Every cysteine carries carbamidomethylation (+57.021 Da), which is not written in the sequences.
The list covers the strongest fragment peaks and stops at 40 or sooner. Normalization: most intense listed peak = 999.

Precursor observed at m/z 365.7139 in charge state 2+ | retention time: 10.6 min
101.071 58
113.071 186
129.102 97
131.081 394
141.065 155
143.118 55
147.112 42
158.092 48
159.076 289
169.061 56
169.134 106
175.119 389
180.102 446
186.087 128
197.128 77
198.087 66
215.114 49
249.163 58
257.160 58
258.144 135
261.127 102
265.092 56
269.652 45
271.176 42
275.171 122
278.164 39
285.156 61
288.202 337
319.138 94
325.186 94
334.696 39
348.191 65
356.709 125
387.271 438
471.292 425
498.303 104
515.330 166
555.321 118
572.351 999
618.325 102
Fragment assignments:
175.12  y1
288.20  y2
387.27  y3
515.33  y4
572.35  y5
159.08  b2
158.09  y1-NH3
271.18  y2-NH3
498.30  y4-NH3
555.32  y5-NH3
278.16  y5-NH3^2
141.07  b2-H2O
198.09  b3-H2O
131.08  a2
356.71  prec-H2O^2
186.09  internal GQ
285.16  internal GQV
101.07  imm Q
Sequence: GTGQVIR - 0.99
Elemental formula: C30H55N11O10
Monoisotopic mass: 729.4133 Da
Error: -0.1 ppm
Bonds covered: 5 of 6
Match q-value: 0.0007
Order not fixed by the main ion series: G1-T2

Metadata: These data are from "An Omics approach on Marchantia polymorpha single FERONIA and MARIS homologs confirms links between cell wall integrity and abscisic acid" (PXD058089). Sampled organism(s): Marchantia polymorpha. Recorded for this sample: run type: fraction series; material: thallus with rhizoids; pooled conditions: Tak-1, Tak-2, Mpfer-1, Mpmri-1; extract: strong cation exchange fractionation; fraction: SCX fraction 5. Protease: trypsin. Instrument: Q Exactive Plus; fragmentation: HCD.